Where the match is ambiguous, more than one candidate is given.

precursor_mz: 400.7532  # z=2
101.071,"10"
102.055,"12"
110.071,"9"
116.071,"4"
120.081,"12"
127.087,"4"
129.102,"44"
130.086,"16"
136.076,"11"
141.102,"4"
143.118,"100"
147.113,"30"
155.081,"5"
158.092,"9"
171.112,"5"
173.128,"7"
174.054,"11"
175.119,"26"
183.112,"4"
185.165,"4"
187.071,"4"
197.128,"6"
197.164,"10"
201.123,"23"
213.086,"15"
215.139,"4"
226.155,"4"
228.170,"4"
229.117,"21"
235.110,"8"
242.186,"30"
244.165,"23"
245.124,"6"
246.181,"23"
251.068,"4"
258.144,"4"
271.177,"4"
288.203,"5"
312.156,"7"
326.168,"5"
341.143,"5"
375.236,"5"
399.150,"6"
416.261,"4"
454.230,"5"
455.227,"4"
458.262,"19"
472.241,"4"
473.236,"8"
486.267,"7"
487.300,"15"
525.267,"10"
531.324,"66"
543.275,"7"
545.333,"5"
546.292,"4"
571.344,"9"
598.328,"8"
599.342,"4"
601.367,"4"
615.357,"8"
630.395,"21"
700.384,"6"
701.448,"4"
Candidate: (+57.02)-LVGVISR (prob. 0.80)
Explained peaks:
a1 143.12
y5 531.32
a2 242.19
y1 175.12
y6 630.40
y1-17 158.09
y2-17 245.12
y3 375.24
b1 171.11

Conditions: organism=Chlorella vulgaris. Pellets bead-homogenised in TRIS/NaCl/TCEP buffer with CHAPS rinse; acetone precipitation, TCEP reduction, iodoacetamide alkylation, trypsin digestion, C18 stage-tip desalting; nano-LC reversed-phase C18 245 min gradient on Q Exactive, DDA Top10 HCD, label-free. Sample details: material: whole cells; treatment: spark discharge; extract: pellet; time: directly processed. Digestion was done with trypsin. For these measurements the instrument was Q Exactive and fragmentation was done by HCD.